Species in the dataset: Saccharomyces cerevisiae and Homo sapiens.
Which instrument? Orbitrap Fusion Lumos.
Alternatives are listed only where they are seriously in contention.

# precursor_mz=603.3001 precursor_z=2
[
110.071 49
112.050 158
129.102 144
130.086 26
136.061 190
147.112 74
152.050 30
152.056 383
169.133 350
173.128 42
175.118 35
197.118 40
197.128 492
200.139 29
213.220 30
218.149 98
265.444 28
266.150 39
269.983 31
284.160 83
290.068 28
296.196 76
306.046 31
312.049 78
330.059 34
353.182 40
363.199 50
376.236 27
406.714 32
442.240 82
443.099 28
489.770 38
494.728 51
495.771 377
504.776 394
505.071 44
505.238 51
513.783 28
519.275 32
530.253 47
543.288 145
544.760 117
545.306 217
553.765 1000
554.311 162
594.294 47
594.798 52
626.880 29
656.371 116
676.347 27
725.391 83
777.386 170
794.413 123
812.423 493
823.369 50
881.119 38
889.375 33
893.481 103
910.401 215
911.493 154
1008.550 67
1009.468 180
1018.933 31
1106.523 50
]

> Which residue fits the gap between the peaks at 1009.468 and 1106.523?
Gap: 97.055 | Match: proline (P) | Residue mass: 97.053

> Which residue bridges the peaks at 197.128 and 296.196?
The distance between the peaks is 99.068, which fits the residue mass of valine (V), 99.068.

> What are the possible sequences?
VPVSS(+79.97)ITSHAK - confident

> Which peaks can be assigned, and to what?
147.11 (y1); 218.15 (y2); 442.24 (y4); 543.29 (y5); 656.37 (y6); 823.37 (y7); 910.40 (y8); 1009.47 (y9); 505.24 (y9++); 1106.52 (y10); 553.77 (y10++); 197.13 (b2); 296.20 (b3); 494.73 (b9++); 129.10 (y1-H2O); 130.09 (y1-NH3); 200.14 (y2-H2O); 725.39 (y7-H3PO4); 363.20 (y7-H3PO4++); 812.42 (y8-H3PO4); 406.71 (y8-H3PO4++); 911.49 (y9-H3PO4); 1008.55 (y10-H3PO4); 504.78 (y10-H3PO4++); 544.76 (y10-H2O++); 169.13 (a2); 554.31 (prec-H3PO4++); 594.29 (prec-H2O++); 266.15 (internal PVS-H2O); 284.16 (internal PVS); 110.07 (Imm-H); 594.80 (prec-H2O++ 13C)

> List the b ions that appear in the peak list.
b2, b3 and b9.

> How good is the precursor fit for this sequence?
The calculated value is m/z 603.2999, and the resulting error is +0.3 ppm.